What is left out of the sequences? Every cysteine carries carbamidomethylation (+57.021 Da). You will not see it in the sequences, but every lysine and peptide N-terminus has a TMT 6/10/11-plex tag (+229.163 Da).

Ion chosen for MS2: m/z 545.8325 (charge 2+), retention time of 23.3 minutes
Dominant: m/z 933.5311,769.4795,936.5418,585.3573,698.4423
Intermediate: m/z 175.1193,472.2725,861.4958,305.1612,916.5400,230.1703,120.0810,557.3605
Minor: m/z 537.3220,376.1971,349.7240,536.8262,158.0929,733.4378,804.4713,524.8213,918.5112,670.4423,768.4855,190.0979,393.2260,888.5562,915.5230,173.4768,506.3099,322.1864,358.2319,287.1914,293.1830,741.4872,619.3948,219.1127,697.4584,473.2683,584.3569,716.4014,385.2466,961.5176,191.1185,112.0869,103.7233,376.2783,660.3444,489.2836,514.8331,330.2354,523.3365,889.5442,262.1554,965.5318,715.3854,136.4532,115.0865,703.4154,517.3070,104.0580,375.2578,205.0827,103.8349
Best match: GANILAFR
Confidence: 0.99
Mods: only the fixed ones
Chemical formula: C47[13C]4H84N13[15N]O12
Error: +0.6 ppm
Bonds covered: 7 of 7
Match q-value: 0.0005
Observed mass: 1089.650 Da
Stretches of unproven order: none
Assigned peaks:
175.1193 → y1
322.1864 → y2
393.2260 → y3
506.3099 → y4
619.3948 → y5
733.4378 → y6
804.4713 → y7
287.1914 → b1
358.2319 → b2
472.2725 → b3
585.3573 → b4
698.4423 → b5
769.4795 → b6
916.5400 → b7
158.0929 → y1-NH3
305.1612 → y2-NH3
376.1971 → y3-NH3
489.2836 → y4-NH3
330.2354 → a2
557.3605 → a4
670.4423 → a5
741.4872 → a6
888.5562 → a7
536.8262 → p-H2O++
537.3220 → p-NH3++
191.1185 → internal-AF-CO
219.1127 → internal-AF
112.0869 → Imm-R-NH3
120.0810 → Imm-F
230.1703 → cleaved tag

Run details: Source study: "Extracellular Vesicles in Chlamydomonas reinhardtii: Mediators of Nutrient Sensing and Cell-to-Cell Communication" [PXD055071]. The sample was prepared from Chlamydomonas reinhardtii. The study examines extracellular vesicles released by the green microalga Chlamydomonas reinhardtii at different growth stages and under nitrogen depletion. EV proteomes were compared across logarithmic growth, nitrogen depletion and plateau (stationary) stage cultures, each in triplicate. Conditions of this sample: material: extracellular vesicles from culture medium. The proteins were cleaved with trypsin. Mass spectrometer Orbitrap Fusion, fragmentation HCD.